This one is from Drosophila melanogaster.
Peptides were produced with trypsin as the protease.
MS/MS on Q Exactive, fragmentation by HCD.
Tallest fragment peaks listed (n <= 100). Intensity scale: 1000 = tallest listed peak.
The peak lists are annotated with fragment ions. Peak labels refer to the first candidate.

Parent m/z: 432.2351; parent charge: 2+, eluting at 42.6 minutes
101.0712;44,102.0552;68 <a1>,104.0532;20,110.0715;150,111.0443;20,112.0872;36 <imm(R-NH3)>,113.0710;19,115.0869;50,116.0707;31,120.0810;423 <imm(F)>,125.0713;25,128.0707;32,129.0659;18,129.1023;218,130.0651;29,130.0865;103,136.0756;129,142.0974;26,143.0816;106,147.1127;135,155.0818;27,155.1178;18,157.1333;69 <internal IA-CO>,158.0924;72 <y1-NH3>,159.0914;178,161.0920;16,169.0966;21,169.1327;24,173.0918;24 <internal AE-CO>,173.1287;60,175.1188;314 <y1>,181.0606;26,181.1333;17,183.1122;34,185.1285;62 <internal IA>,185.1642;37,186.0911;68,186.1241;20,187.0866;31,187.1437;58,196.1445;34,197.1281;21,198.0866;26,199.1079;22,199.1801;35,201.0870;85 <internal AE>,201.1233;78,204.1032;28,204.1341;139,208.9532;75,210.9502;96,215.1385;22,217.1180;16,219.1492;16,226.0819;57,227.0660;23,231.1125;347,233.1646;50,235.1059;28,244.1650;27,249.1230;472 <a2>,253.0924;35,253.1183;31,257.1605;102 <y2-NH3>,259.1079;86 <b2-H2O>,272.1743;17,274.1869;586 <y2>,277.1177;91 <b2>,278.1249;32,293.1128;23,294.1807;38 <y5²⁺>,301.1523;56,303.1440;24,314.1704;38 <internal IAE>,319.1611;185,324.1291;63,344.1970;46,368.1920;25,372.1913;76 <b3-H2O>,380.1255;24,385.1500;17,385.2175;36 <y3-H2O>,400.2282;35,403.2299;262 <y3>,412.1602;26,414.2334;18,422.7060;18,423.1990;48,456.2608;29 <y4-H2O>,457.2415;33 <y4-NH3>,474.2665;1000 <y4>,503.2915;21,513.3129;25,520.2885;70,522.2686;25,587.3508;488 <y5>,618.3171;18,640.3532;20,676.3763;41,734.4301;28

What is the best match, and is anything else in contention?
EFIAEVR
Estimated confidence: 99%

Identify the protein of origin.
LD41718p (Dmel\CG2260, Q9W3K3), residues 560 to 566.

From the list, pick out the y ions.
y1, y2, y3, y4 and y5.